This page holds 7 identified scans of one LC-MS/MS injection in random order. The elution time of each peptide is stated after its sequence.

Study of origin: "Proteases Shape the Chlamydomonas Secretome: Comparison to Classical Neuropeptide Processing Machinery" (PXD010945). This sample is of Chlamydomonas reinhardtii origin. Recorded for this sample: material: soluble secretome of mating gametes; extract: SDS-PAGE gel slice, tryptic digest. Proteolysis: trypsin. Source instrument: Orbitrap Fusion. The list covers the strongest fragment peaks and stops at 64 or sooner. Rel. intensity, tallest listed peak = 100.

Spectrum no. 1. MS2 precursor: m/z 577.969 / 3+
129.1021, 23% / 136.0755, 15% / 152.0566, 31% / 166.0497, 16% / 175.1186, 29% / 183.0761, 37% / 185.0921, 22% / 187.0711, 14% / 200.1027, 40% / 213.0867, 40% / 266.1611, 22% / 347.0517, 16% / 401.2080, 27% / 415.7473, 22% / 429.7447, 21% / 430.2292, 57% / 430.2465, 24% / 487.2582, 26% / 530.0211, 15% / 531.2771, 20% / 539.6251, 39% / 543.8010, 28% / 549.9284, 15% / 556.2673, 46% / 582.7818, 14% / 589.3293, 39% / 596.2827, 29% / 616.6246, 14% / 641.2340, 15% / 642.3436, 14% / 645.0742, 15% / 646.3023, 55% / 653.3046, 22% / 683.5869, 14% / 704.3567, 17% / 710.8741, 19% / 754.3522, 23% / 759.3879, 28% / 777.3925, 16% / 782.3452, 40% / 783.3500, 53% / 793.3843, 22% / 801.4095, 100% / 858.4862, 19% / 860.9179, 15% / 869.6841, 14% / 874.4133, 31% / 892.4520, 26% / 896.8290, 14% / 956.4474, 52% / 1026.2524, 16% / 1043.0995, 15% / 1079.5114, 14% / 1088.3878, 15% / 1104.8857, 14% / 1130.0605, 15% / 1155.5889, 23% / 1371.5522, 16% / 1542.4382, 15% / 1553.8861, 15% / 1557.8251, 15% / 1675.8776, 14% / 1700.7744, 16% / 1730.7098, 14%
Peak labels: 430.2292 [y4], 531.2771 [y5 +T], 646.3023 [y6 +D], 759.3879 [y7 +I], 874.4133 [y8 +D], 1155.5889 [y11 +PAI], 642.3436 [y12++ +K], 710.8741 [y13++ +H], 539.6251 [y15+++ +PV], 213.0867 [b2 +DP], 858.4862 [b8], 429.7447 [b8++], 487.2582 [b9++ +D], 543.8010 [b10++ +I], 129.1021 [y1-H2O], 185.0921 [a2]
Possible identities:
- DPVHKPAIDIDTPADK: 99%
Retention time: 54.3 min

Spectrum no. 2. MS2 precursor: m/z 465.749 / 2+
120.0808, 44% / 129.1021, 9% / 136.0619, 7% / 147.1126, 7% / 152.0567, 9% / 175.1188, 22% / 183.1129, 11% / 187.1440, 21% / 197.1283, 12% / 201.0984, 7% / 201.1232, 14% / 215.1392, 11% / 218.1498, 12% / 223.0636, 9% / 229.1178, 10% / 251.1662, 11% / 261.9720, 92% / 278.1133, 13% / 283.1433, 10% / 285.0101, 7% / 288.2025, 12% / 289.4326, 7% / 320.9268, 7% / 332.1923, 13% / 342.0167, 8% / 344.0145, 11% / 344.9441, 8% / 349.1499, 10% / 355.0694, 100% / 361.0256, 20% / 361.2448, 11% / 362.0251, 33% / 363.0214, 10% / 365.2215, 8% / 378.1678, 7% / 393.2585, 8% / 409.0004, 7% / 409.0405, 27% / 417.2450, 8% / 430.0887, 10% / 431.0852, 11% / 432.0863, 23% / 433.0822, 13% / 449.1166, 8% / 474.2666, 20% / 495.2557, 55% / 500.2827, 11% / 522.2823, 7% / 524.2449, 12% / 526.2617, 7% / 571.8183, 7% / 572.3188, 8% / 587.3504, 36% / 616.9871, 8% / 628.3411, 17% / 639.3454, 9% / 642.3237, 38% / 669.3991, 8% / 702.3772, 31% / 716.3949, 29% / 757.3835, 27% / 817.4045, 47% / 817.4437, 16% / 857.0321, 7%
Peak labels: 175.1188 [y1 +R], 288.2025 [y2 +L], 417.2450 [y3 +E], 587.3504 [y5 +GL], 702.3772 [y6 +D], 817.4045 [y7 +D], 229.1178 [b2 +ID], 201.1232 [a2]
Possible identities:
- IDDGLELR: 99%
Retention time: 60.2 min

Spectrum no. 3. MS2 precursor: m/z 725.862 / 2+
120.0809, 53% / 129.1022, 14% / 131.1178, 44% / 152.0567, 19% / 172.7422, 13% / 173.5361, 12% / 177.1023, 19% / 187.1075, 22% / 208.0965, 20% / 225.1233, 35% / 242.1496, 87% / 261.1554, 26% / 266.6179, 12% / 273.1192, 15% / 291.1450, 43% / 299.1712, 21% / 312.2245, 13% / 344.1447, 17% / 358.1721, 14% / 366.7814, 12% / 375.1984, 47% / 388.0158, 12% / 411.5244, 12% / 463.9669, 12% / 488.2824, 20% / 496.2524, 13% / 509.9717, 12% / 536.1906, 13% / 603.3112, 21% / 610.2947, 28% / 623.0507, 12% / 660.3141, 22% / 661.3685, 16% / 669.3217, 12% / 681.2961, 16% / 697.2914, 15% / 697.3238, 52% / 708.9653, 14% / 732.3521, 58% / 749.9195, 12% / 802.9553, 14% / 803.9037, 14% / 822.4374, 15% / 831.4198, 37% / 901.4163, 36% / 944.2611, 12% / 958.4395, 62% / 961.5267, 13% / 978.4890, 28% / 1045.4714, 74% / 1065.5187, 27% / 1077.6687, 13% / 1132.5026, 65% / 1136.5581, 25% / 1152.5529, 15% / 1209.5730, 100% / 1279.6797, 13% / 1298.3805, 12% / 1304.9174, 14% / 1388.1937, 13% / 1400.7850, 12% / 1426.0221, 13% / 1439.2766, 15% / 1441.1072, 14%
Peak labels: 261.1554 [y2 +NK], 375.1984 [y3 +N], 488.2824 [y4 +I], 603.3112 [y5 +D], 732.3521 [y6 +E], 831.4198 [y7 +V], 978.4890 [y8 +F], 1065.5187 [y9 +S], 1152.5529 [y10 +S], 1209.5730 [y11 +G], 669.3217 [y12++ +Q], 242.1496 [b2 +LQ], 299.1712 [b3 +G], 129.1022 [y1-H2O], 358.1721 [y3-NH3], 660.3141 [y12-H2O++], 225.1233 [b2-NH3], 273.1192 [int QGS], 344.1447 [int VED], 120.0809 [Imm-F]
Possible identities:
- LQGSSFVEDINNK: 99%
Retention time: 67.3 min

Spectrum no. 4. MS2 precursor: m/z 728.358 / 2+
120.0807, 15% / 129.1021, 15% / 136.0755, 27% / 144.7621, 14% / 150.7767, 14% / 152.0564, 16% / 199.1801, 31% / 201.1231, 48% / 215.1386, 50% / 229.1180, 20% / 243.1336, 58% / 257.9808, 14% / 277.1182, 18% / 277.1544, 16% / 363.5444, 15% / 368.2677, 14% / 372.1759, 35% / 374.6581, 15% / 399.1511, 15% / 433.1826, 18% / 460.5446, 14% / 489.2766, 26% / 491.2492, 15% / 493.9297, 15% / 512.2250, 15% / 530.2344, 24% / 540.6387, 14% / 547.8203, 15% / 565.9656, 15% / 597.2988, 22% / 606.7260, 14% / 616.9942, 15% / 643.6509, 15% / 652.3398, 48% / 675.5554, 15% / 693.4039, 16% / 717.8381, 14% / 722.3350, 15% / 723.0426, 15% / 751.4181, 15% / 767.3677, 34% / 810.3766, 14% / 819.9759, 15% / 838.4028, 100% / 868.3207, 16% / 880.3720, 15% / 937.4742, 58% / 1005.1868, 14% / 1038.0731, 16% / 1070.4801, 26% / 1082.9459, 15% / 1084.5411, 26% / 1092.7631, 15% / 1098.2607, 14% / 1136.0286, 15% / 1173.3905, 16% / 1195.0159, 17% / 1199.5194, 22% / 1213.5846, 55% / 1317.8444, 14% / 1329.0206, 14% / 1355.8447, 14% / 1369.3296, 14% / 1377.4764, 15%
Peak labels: 489.2766 [y4], 652.3398 [y5 +Y], 767.3677 [y6 +D], 838.4028 [y7 +A], 937.4742 [y8 +V], 1084.5411 [y9 +F], 1213.5846 [y10 +E], 243.1336 [b2 +LE], 372.1759 [b3 +E], 215.1386 [a2], 120.0807 [Imm-F], 136.0755 [Imm-Y]
Possible identities:
- LEEFVADYVQSR: 99%
Retention time: 81.2 min

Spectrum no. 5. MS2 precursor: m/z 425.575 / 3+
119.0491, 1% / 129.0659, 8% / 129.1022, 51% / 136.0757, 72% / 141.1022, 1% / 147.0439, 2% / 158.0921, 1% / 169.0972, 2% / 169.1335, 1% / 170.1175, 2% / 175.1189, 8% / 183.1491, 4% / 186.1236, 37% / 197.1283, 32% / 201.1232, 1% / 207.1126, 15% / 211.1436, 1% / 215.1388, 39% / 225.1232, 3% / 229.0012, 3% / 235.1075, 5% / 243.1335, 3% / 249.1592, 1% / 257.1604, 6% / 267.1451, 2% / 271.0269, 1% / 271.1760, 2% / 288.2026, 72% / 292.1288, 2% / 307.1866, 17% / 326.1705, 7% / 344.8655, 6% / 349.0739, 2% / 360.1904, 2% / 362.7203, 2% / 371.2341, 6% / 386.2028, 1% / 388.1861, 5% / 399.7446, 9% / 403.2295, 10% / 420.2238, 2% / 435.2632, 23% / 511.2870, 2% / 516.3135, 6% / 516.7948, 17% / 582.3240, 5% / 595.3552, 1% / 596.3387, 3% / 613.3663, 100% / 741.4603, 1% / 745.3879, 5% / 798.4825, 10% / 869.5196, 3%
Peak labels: 175.1189 [y1 +R], 288.2026 [y2 +L], 403.2295 [y3 +D], 516.3135 [y4 +I], 613.3663 [y5 +P], 307.1866 [y5++], 741.4603 [y6 +K], 371.2341 [y6++], 798.4825 [y7 +G], 399.7446 [y7++], 869.5196 [y8 +A], 435.2632 [y8++], 516.7948 [y9++ +Y], 344.8655 [y9+++], 243.1335 [b2 +EI], 158.0921 [y1-NH3], 271.1760 [y2-NH3], 386.2028 [y3-NH3], 595.3552 [y5-H2O], 596.3387 [y5-NH3], 362.7203 [y6-NH3++], 225.1232 [b2-H2O], 388.1861 [b3-H2O], 215.1388 [a2], 129.0659 [int AG], 183.1491 [int PI-CO], 186.1236 [int GK], 207.1126 [int YA-CO], 211.1436 [int PI], 235.1075 [int YA], 257.1604 [int AGK], 292.1288 [int YAG], 326.1705 [int PID], 420.2238 [int YAGK], 136.0757 [Imm-Y]
Possible identities:
- EIYAGKPIDLR: 99%
Retention time: 61.4 min

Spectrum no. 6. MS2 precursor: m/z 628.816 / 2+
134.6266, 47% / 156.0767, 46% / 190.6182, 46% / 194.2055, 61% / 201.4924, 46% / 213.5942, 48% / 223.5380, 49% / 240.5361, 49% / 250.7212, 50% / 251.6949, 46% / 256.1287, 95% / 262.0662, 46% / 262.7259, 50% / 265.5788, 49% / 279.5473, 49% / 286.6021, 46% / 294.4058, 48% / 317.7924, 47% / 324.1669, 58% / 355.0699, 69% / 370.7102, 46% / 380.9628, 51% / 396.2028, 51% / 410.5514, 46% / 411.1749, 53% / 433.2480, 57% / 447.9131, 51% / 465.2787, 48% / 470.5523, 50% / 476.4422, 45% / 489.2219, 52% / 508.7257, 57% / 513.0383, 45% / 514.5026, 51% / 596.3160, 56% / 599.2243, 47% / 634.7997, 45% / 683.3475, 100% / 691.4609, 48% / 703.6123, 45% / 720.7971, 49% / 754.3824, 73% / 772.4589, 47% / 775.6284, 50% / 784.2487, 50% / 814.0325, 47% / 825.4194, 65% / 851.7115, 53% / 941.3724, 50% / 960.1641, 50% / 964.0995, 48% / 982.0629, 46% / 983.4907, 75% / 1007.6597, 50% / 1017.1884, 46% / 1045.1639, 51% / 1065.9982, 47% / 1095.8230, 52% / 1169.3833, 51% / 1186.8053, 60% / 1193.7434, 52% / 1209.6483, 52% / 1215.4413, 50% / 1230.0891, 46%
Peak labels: 156.0767 [y1 +H], 324.1669 [y3 +PA], 596.3160 [y6 +SGK], 683.3475 [y7 +S], 754.3824 [y8 +A], 825.4194 [y9 +A], 983.4907 [y11 +SA], 256.1287 [b3-H2O]
Possible identities:
- SSVSAAASSGKPAH: 99%
Retention time: 15.0 min

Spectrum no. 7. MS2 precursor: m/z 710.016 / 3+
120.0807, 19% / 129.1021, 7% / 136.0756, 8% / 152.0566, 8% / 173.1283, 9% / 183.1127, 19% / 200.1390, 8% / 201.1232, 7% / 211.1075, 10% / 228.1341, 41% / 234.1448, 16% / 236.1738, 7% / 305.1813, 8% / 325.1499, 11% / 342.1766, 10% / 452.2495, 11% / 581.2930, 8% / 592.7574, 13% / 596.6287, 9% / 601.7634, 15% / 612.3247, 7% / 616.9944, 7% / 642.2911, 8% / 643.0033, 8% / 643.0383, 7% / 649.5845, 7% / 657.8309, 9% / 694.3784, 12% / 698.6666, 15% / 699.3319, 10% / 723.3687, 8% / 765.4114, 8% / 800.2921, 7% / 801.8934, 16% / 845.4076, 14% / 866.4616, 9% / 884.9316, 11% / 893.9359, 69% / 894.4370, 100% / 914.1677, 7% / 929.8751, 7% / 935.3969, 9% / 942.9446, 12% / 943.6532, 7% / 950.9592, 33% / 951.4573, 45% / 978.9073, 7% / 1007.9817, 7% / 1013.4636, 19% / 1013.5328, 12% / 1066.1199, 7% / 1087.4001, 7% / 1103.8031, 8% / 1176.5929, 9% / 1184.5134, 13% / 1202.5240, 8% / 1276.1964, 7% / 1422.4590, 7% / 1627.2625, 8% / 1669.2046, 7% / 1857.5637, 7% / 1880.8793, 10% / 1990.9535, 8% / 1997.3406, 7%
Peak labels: 234.1448 [y2 +SK], 305.1813 [y3 +A], 452.2495 [y4 +F], 581.2930 [y5 +E], 694.3784 [y6 +L], 765.4114 [y7 +A], 866.4616 [y8 +T], 1013.5328 [y9 +F], 1176.5929 [y10 +Y], 801.8934 [y14++], 845.4076 [y15++ +S], 893.9359 [y16++ +P], 950.9592 [y17++ +N], 1007.9817 [y18++ +N], 228.1341 [b2 +LN], 342.1766 [b3 +N], 129.1021 [y1-H2O], 884.9316 [y16-H2O++], 211.1075 [b2-NH3], 325.1499 [b3-NH3], 200.1390 [a2], 120.0807 [Imm-F], 136.0756 [Imm-Y], 894.4370 [y16++ isotope], 951.4573 [y17++ isotope]
Possible identities:
- LNNPSSTTHYFTALEFASK: 99%
Retention time: 93.1 min